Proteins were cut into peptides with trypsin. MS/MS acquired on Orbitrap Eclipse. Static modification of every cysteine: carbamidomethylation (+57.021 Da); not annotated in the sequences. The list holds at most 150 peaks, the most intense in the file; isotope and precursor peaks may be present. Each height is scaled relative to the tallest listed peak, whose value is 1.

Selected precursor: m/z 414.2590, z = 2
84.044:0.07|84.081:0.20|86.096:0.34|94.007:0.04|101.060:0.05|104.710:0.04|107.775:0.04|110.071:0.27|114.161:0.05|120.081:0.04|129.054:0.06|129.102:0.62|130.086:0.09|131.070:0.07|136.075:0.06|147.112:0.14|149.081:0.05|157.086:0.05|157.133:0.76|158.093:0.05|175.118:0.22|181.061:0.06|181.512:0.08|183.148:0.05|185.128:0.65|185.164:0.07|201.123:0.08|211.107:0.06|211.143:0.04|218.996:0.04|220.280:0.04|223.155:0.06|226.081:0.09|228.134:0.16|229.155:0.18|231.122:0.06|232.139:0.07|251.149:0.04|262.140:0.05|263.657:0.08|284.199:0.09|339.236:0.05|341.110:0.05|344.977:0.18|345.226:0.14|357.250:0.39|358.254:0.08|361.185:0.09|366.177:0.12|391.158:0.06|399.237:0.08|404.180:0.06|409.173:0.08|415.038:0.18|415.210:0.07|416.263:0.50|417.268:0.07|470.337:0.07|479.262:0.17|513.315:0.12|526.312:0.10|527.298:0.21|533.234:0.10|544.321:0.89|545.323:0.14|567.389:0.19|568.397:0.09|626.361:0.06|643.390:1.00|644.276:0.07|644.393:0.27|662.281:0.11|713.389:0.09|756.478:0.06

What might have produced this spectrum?
- ALVQAGIR (0.99)

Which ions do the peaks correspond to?
imm. Q-NH3 84.044
imm. L/I 86.096
a2 157.133
y1-NH3 158.093
y1 175.118
b2 185.128
int VQ 228.134
b3 284.199
y3 345.226
y4-NH3 399.237
y4 416.263
y4 M+1 417.268
y5-NH3 527.298
y5 544.321
y5 M+1 545.323
y6-NH3 626.361
y6 643.390
y6 M+1 644.393
y7 756.478

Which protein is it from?
Fatty acid synthase (FASN, P49327), residues 1812 to 1819.